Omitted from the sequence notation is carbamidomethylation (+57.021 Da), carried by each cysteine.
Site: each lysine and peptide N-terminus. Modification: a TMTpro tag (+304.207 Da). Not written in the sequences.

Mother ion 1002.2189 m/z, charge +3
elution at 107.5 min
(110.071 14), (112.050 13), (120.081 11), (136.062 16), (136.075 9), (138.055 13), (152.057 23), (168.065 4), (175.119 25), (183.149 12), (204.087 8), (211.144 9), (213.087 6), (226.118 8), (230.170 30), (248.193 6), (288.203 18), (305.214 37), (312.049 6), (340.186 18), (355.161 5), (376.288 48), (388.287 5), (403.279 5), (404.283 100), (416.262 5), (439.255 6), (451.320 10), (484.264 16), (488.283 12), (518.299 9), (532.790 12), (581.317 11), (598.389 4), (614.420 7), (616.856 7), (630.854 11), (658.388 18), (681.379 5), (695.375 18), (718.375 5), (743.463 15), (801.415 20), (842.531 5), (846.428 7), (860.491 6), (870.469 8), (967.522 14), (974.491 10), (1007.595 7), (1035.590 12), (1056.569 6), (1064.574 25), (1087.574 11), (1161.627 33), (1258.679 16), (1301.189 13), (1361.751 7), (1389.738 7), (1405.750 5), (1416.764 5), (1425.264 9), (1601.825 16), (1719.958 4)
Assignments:
175.119	y1 +R
288.203	y2 +L
488.283	y4 +AE
718.375	y6 +TE
846.428	y7 +Q
974.491	y8 +Q
1087.574	y9 +L
1719.958	y12 +EAK
1301.189	y20^2
404.283	b1 +V
614.420	b3 +PL
743.463	b4 +E
842.531	b5 +V
376.288	a1
340.186	PLE internal
439.255	PLEV internal
305.214	tag ion
ID: VPLEVQEADEAKLQQTEAELR
How sure: 0.99
PTMs: only the fixed ones
Protein: Valine--tRNA ligase (VARS1, P26640)
Position in protein: 1231-1251
Protein's organism: Homo sapiens
Likely interfering peptide: VREAFQPQEPDFPPPPPDLEQLR [z=3] - y3 416.262, y5 658.388, y7 870.469, y8 967.522, b6 1035.590, y9 1064.574, y10 1161.627, y11 1258.679, b9 1389.738, y12 1405.750, b11 1601.825

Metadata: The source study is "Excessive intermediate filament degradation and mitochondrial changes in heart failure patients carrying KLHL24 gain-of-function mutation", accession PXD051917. Source organism: Homo sapiens. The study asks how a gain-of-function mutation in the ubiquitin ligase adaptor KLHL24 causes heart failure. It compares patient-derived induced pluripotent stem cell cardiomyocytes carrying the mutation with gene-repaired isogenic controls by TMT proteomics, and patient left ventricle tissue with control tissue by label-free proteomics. Enzyme used for proteolysis: trypsin. Setup: Orbitrap Exploris 480, HCD.